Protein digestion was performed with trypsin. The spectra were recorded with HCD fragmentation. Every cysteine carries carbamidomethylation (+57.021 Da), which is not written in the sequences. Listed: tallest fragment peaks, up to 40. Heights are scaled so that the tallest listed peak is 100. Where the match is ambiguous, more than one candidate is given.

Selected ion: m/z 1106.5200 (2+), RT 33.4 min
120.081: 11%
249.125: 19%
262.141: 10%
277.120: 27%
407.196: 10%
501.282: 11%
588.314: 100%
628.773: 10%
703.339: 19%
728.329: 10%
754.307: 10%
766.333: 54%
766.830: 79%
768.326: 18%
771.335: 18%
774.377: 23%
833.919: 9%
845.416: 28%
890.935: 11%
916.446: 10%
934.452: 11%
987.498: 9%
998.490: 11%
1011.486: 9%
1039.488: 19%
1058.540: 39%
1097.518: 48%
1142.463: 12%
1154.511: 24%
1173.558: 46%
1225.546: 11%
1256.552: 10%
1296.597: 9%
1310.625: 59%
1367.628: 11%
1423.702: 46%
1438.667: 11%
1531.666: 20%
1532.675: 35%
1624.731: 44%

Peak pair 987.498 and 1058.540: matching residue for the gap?
The residue mass of alanine (A) is 71.037, which matches the gap of 71.042.

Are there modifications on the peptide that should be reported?
Negative.

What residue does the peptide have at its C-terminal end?
The residue is arginine (R).

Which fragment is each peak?
501.28: y5 | 588.31: y6 | 703.34: y7 | 774.38: y8 | 845.42: y9 | 916.45: y10 | 987.50: y11 | 1058.54: y12 | 1173.56: y13 | 1310.63: y14 | 1423.70: y15 | 833.92: y18++ | 890.94: y19++ | 934.45: y20++ | 998.49: y21++ | 1039.49: b10 | 1154.51: b11 | 1225.55: b12 | 1296.60: b13 | 1367.63: b14 | 1438.67: b15 | 1624.73: b17 | 771.34: b8-H2O | 1011.49: a10 | 1097.52: prec-H2O++

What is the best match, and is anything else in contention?
SEQSNGSVLHDAAAAADSPAGTR (99%)

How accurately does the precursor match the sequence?
Calculated m/z 1106.5149 implies an error of +4.6 ppm.

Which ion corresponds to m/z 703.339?
m/z 703.339 corresponds to y7, i.e. the last 7 residues (DSPAGTR), charge 1+.

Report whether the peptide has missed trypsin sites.
No.

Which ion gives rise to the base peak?
It is y6 at m/z 588.314: the last 6 residues (SPAGTR), charge 1+.